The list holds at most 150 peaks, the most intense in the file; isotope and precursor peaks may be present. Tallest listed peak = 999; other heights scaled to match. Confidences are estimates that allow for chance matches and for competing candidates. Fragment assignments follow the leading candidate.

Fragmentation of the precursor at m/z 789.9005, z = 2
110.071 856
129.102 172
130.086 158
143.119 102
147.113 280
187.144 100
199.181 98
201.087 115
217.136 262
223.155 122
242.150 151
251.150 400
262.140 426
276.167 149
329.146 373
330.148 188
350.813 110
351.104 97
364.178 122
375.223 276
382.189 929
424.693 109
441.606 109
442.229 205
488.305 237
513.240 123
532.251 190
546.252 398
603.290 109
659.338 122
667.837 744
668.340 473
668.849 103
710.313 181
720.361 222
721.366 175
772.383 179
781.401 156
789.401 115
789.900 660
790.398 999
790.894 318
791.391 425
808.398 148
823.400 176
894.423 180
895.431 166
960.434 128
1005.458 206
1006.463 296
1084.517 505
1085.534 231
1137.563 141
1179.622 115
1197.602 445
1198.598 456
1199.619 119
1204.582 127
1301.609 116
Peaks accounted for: 147.11: y1, 262.14: y2, 375.22: y3, 488.31: y4, 1084.52: y9, 1197.60: y10, 667.84: y11++, 382.19: b3, 546.25: b9++, 1204.58: b10, 659.34: b11++, 129.10: y1-H2O, 130.09: y1-NH3, 364.18: b3-H2O, 217.14: a2, 781.40: precursor-NH3++, 789.90: precursor++, 223.16: internal LH-CO, 251.15: internal LH, 110.07: imm(H), 668.34: y11++ 13C, 790.40: precursor++ 13C, 790.89: precursor++ 13C2, 791.39: precursor++ 13C3, 1198.60: y10 13C
Suggested sequence: MLHLDENTHLIDK (0.99)
Elemental formula: C68H111N19O22S
Monoisotopic mass: 1577.7872 Da
Matched intensity: 65%
Bond coverage: 7 of 12
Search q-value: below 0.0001
Species: Bacillus atrophaeus
Stretches of unproven order: M1-L2, D5-H9

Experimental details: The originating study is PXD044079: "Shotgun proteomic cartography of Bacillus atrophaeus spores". Sample source (organism): Bacillus atrophaeus ATCC 9372. Experimental condition: strain: ATCC 9372; material: spores; extract: SDS-PAGE single band, trypsin digest. Digestion was done with trypsin. Source instrument: Q Exactive HF.